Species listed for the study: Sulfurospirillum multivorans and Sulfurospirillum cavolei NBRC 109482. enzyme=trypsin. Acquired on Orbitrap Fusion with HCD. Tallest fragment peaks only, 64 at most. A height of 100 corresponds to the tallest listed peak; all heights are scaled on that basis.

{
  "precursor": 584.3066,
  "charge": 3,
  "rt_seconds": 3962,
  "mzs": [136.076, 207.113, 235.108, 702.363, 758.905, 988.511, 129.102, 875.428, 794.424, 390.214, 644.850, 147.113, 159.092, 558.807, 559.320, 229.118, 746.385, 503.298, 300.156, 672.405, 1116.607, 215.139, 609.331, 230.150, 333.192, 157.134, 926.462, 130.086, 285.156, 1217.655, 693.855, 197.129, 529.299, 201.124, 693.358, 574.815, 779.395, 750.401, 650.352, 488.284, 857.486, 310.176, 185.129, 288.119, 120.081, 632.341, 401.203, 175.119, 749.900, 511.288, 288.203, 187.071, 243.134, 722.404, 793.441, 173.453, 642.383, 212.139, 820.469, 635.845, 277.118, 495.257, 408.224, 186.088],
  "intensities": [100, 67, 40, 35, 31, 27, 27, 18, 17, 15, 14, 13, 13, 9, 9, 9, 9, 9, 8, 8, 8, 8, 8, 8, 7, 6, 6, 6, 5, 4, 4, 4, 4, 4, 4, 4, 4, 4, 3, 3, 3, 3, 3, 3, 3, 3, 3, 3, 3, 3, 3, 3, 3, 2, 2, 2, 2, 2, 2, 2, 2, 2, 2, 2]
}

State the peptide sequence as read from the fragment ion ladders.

Precursor (3+) at m/z 584.3066: neutral mass 1749.898 Da.

y ions in order from the C-terminus, measured from water plus a proton (19.018):
y1 147.113: +128.095 = K
y2 333.192: +186.079 = W
y3 390.214: +57.022 = G
y4 503.298: +113.084 = L/I
y5 632.341: +129.043 = E
y6 746.385: +114.044 = N
y7 875.428: +129.043 = E
y8 988.511: +113.083 = L/I
y9 1116.607: +128.096 = K
y10 1217.655: +101.048 = T
The last y ion falls 533.25 short of MH+, which corresponds to unidentified residues

What the steps support is <533.25>TKLENELGWK; they leave the rest open. L stands for leucine or isoleucine, which have the same mass.

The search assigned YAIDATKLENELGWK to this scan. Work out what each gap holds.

YAIDA weighs 533.249, for the gap of 533.25.
Whole peptide: calculated 1749.894 Da, measured 1749.898.

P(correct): 99%
Matched peaks: 136.076 -> immonium Y | 207.113 -> a2 | 235.108 -> b2 | 702.363 -> y12^2+ | 758.905 -> y13^2+ | 988.511 -> y8 | 129.102 -> y1-18 | 875.428 -> y7 | 794.424 -> y14^2+ | 390.214 -> y3 | 644.850 -> y11^2+ | 147.113 -> y1 | 159.092 -> immonium W | 558.807 -> y9^2+ | 229.118 -> internal ID | 746.385 -> y6 | 503.298 -> y4 | 300.156 -> internal AID | 1116.607 -> y9 | 609.331 -> y10^2+ | 230.150 -> internal TK | 333.192 -> y2 | 157.134 -> internal AI-28 | 130.086 -> y1-17 | 1217.655 -> y10 | 693.855 -> y12-17^2+ | 201.124 -> internal ID-28 | 693.358 -> y12-18^2+ | 750.401 -> y13-18^2+ 13C | 185.129 -> internal AI | 288.119 -> internal DAT | 632.341 -> y5 | 401.203 -> internal IDAT | 749.900 -> y13-18^2+ | 187.071 -> internal DA | 212.139 -> internal TK-18 | 635.845 -> y11-18^2+
Likely also present: EIFEELFNK, charge 2, m/z 584.80; its peaks: 243.134 -> b2 | 408.224 -> y3 | 650.352 -> y5 | 779.395 -> y6 | 926.462 -> y7